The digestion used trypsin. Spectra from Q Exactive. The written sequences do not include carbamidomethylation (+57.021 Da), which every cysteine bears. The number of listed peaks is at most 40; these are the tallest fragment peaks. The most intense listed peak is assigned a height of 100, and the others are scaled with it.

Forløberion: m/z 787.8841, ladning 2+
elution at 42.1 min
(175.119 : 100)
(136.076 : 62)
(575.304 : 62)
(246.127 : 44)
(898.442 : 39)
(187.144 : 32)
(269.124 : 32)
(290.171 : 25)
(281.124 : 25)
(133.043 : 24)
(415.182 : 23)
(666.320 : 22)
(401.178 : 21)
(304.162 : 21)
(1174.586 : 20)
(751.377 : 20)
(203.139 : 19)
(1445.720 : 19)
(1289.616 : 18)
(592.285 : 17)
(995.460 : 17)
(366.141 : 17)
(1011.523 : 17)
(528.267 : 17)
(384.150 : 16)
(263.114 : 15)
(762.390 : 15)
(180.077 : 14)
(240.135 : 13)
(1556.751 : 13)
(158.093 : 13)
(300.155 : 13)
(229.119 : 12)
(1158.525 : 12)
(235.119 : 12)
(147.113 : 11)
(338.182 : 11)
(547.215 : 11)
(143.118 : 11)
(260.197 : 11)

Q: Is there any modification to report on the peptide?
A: Modifications to report: none.

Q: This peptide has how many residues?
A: Length: 12 residues.

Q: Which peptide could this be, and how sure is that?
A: ERDYIFGNYIER
Reliability: confident, 99%

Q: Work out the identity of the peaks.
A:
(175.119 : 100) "y1"
(136.076 : 62) "immonium Y"
(575.304 : 62) "unknown"
(246.127 : 44) "unknown"
(898.442 : 39) "y7"
(187.144 : 32) "unknown"
(269.124 : 32) "b2-NH3"
(290.171 : 25) "unknown"
(281.124 : 25) "unknown"
(133.043 : 24) "unknown"
(415.182 : 23) "unknown"
(666.320 : 22) "unknown"
(401.178 : 21) "b3"
(304.162 : 21) "y2"
(1174.586 : 20) "y9"
(751.377 : 20) "y6"
(203.139 : 19) "unknown"
(1445.720 : 19) "y11"
(1289.616 : 18) "y10"
(592.285 : 17) "unknown"
(995.460 : 17) "b8"
(366.141 : 17) "unknown"
(1011.523 : 17) "y8"
(528.267 : 17) "unknown"
(384.150 : 16) "b3-NH3"
(263.114 : 15) "unknown"
(762.390 : 15) "unknown"
(180.077 : 14) "unknown"
(240.135 : 13) "unknown"
(1556.751 : 13) "unknown"
(158.093 : 13) "y1-NH3"
(300.155 : 13) "unknown"
(229.119 : 12) "unknown"
(1158.525 : 12) "b9"
(235.119 : 12) "unknown"
(147.113 : 11) "unknown"
(338.182 : 11) "unknown"
(547.215 : 11) "b4-NH3"
(143.118 : 11) "unknown"
(260.197 : 11) "unknown"

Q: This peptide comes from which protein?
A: Inter-alpha-trypsin inhibitor heavy chain H3 (ITIH3, F7AE68), residues 538 to 549.

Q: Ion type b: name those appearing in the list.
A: b3, b8 and b9.

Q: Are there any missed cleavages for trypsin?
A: Yes, 1: after R2.

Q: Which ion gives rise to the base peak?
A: The ion at m/z 175.119 is y1, corresponding to the last residue (R), charge 1+.